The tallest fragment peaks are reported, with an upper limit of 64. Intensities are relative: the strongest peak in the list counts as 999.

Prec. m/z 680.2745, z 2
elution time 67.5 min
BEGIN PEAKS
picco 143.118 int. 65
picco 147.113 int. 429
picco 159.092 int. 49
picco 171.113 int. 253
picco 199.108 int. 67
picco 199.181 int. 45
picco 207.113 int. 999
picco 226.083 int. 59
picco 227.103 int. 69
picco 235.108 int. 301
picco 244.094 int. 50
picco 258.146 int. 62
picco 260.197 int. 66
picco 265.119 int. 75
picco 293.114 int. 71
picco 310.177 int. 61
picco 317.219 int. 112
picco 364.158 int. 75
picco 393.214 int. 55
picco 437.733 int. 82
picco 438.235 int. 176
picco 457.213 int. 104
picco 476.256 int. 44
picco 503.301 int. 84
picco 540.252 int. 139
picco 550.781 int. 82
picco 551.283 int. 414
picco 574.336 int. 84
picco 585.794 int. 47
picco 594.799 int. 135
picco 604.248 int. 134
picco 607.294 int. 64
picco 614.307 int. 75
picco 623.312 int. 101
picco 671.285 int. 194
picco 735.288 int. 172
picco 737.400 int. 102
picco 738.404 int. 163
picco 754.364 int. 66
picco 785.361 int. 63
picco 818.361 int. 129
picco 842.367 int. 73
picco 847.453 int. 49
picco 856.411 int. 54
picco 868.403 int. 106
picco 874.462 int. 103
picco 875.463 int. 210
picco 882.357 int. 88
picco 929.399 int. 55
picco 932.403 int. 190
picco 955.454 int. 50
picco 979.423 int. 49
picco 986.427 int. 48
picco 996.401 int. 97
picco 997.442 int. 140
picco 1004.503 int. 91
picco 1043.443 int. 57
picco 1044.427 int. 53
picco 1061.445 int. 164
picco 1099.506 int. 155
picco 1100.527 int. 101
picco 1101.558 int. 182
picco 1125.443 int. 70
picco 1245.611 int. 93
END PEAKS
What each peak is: y1 at 147.113 | a2 at 207.113 | b2 at 235.108 | y2 at 310.177 | y3-64 at 393.214 | y3 at 457.213 | y4-64 at 540.252 | y4 at 604.248 | y5 at 735.288 | y6-64 at 818.361 | y6 at 882.357 | y7-64 at 932.403 | y7 at 996.401 | y8-64 at 1061.445 | y8 at 1125.443
Peptide: AYENFMM(ox)M(ox)YK, 95%
Mods: oxidation on M7 and oxidation on M8; Chemical formula: C60H86N12O18S3; Calculated monoisotopic mass: 1358.5345 Da; Share of listed intensity explained: 40%; Bond coverage: 8 of 9; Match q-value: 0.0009; Precursor neutral mass: 1358.534 Da; Residues the ladder does not order: A1-Y2

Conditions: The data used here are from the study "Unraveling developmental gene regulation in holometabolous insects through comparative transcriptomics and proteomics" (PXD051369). Species sampled: Bombyx mori. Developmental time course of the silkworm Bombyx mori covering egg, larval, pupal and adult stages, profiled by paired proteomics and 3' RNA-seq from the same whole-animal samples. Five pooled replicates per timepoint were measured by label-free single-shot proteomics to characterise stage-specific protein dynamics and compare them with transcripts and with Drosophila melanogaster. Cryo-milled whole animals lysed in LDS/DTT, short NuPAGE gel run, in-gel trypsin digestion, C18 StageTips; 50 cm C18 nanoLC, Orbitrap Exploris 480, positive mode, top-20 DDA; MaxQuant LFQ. Sample conditions: material: whole animal; time: pupa, day 3 post-pupation; stage: pupa. The proteins were cleaved with trypsin. These are HCD spectra acquired on Orbitrap Exploris 480.